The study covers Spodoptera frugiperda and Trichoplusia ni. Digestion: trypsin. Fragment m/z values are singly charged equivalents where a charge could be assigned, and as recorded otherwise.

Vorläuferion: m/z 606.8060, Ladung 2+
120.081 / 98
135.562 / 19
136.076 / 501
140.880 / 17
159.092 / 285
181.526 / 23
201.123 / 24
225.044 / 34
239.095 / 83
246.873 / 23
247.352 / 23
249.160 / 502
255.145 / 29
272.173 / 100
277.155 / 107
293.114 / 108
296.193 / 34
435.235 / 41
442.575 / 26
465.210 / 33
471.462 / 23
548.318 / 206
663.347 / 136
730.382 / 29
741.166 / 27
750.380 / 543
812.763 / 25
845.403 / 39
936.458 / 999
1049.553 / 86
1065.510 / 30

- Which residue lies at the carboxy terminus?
  Arginine, R.

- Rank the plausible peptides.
  YLWSDLYPR
Estimated probability: 0.99

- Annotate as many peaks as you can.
  136.076 is immonium Y, 159.092 is immonium W, 249.160 is a2, 255.145 is y2-17, 272.173 is y2, 277.155 is b2, 435.235 is y3, 548.318 is y4, 663.347 is y5, 750.380 is y6, 936.458 is y7, 1049.553 is y8

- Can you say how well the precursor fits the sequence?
  Theoretical m/z = 606.8060, thus error = -0.1 ppm.

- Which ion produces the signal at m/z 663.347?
  m/z 663.347 is identified as y5, representing the last 5 residues (DLYPR), charge 1+.

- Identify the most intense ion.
  The ion y7 gives the peak at m/z 936.458; it corresponds to the last 7 residues (WSDLYPR), charge 1+.